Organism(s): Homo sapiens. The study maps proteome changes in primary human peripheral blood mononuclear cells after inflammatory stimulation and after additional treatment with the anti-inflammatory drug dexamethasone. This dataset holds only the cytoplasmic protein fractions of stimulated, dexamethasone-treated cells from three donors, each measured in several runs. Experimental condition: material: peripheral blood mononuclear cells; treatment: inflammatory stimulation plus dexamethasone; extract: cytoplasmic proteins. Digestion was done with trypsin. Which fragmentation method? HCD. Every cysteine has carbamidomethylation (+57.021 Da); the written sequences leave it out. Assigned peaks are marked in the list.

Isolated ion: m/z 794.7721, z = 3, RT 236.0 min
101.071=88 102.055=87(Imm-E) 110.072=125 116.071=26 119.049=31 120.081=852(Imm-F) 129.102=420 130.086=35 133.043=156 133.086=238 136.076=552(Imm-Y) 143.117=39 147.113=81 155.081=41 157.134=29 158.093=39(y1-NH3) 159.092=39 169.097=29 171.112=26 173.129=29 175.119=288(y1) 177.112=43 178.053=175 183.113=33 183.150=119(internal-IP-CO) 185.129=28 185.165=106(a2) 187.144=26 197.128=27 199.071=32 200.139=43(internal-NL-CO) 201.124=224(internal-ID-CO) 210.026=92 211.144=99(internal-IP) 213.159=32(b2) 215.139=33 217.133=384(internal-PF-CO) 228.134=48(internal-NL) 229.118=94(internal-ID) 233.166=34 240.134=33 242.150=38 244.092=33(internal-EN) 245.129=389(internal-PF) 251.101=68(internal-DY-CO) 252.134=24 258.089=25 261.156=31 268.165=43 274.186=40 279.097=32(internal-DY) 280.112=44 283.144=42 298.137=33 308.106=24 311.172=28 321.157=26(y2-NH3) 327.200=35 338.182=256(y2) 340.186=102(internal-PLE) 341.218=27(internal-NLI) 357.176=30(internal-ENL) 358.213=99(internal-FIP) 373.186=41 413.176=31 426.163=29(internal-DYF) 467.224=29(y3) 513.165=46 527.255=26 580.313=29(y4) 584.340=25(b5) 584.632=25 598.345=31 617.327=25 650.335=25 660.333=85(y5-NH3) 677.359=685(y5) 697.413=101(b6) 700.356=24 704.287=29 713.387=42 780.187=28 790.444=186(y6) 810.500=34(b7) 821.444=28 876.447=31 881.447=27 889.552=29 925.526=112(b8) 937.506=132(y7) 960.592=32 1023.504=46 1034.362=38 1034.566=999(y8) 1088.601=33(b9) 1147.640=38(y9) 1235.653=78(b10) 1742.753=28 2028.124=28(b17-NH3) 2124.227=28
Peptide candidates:
- LVKENLIDYFIPFLPLEYR: very high, 99%
PTMs: none
Calculated mass: 2381.3035 Da
Error: -3.8 ppm
Species: Homo sapiens